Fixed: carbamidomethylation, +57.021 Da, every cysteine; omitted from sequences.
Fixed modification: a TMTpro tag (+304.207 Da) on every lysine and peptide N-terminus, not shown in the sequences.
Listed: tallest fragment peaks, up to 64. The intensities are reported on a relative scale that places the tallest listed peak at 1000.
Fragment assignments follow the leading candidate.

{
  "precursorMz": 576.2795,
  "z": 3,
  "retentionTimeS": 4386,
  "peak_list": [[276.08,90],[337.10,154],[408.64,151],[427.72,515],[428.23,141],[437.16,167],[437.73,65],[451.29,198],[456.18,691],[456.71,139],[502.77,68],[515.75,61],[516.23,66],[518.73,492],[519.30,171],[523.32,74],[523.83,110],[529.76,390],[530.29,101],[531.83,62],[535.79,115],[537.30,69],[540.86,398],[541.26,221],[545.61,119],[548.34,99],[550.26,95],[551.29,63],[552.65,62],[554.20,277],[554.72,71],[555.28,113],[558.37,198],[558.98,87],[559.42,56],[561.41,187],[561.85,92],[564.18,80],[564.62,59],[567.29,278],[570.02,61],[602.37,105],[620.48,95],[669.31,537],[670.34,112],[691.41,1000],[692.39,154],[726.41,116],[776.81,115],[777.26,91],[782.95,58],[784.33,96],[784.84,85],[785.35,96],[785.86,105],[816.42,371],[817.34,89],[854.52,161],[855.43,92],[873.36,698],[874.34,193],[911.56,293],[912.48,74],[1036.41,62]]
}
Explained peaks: 276.08 y2; 408.64 y6++; 427.72 b5++; 437.16 y7++; 456.18 b6++; 518.73 y8++; 529.76 b7++; 537.30 y4-NH3; 554.72 y9++; 602.37 b3-H2O; 620.48 b3; 669.31 y5; 670.34 y5 isotope; 691.41 b4; 692.39 b4 isotope; 726.41 b10++; 776.81 b11++; 816.42 y6; 817.34 y6 isotope; 854.52 b5; 855.43 b5 isotope; 873.36 y7; 874.34 y7 isotope; 911.56 b6; 912.48 b6 isotope; 1036.41 y8
Rank 1: DLSAYGFDDYTR
Reliability: confident
PTMs: only the fixed ones
Monoisotopic mass: 1725.8171 Da
Mass error: -0.2 ppm
Matched intensity: 60%
Cleavages seen: 7 of 11
Residues whose order the peaks leave open: D1-S3, D8-Y10

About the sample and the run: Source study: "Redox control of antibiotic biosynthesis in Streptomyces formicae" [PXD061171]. Source species: Streptomyces formicae. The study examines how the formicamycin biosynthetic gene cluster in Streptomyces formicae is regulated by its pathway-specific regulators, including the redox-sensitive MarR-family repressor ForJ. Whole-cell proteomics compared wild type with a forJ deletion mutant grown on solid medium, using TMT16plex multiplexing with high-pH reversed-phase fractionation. Conditions of this sample: material: whole-cell biomass; medium: SFM agar; time: 5 days growth. Protease: trypsin. The instrument in this experiment was Orbitrap Eclipse; ions were fragmented by CID. Fragment tolerance: 0.5 m/z.